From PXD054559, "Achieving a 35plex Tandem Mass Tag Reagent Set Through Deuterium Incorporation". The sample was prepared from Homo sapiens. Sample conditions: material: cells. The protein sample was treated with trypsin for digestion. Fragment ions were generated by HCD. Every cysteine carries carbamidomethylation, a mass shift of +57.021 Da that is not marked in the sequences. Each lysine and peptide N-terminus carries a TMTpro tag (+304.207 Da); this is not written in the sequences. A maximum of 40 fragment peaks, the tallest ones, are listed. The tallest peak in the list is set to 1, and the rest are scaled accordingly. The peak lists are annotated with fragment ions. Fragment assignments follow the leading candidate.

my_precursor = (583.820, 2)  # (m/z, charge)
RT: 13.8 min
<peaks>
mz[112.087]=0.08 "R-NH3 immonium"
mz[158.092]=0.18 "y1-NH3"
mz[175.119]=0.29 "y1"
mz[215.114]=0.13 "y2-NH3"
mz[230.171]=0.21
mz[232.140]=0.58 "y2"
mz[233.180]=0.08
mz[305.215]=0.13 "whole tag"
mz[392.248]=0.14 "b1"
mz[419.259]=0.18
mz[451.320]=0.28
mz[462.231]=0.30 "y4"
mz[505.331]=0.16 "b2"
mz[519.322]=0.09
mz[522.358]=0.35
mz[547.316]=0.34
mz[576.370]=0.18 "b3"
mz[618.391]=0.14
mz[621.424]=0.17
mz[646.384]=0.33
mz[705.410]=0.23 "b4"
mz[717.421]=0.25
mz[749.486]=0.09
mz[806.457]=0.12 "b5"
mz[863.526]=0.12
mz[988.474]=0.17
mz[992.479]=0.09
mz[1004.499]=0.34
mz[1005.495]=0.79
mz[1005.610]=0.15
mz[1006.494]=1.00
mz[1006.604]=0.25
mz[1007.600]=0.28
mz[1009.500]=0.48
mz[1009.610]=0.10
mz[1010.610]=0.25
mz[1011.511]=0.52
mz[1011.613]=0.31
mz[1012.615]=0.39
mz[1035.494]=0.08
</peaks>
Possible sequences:
1) SLAETEGR (almost certain)
Monoisotopic mass: 1165.6264 Da
Cleavages seen: 7 of 7
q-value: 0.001
Termini: one end was not made by the enzyme
Residues the ladder does not order: none